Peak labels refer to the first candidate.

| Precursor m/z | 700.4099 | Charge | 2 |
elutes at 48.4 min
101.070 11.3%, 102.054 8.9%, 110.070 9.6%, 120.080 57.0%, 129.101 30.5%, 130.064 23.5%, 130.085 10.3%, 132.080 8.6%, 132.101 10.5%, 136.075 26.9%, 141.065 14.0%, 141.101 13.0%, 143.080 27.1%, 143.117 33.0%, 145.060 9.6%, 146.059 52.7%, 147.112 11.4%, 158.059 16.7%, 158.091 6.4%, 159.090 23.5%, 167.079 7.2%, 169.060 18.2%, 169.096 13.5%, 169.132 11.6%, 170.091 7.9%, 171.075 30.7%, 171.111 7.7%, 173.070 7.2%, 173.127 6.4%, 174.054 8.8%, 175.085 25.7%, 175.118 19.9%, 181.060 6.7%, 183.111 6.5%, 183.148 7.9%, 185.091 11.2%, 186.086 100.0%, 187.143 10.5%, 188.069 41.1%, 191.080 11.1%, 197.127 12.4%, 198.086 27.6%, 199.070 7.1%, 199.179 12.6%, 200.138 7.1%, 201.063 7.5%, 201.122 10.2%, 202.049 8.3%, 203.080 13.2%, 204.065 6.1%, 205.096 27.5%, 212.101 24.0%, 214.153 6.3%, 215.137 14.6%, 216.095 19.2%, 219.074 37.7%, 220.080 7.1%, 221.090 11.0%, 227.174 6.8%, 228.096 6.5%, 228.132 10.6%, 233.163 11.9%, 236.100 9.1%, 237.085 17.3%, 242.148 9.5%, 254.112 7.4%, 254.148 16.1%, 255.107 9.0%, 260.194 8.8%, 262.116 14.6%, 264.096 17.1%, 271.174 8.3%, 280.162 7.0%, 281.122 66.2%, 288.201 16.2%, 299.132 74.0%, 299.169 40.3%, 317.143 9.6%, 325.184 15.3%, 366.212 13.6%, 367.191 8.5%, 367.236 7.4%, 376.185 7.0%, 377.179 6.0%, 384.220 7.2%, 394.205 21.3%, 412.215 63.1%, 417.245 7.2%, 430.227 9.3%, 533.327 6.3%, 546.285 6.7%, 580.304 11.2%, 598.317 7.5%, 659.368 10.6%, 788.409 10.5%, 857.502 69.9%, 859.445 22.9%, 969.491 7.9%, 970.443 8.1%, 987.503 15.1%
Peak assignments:
| m/z | ion |
|---|---|
| 147.112 | y(1)+ +K |
| 260.194 | y(2)+ +L |
| 533.327 | y(5)+ +SSV |
| 857.502 | y(8)+ +PNL |
| 216.095 | b(2)+ +(+57.02)-GT |
| 317.143 | b(3)+ +T |
| 430.227 | b(4)+ +L |
| 129.101 | y(1)-H2O+ |
| 130.085 | y(1)-NH3+ |
| 198.086 | b(2)-H2O+ |
| 299.132 | b(3)-H2O+ |
| 412.215 | b(4)-H2O+ |
Sequence: (+57.02)-GTTLIPNLSSVLK
P(correct): 70%
Close rivals: n/a

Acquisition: The digesting enzyme was trypsin. Acquired with HCD fragmentation.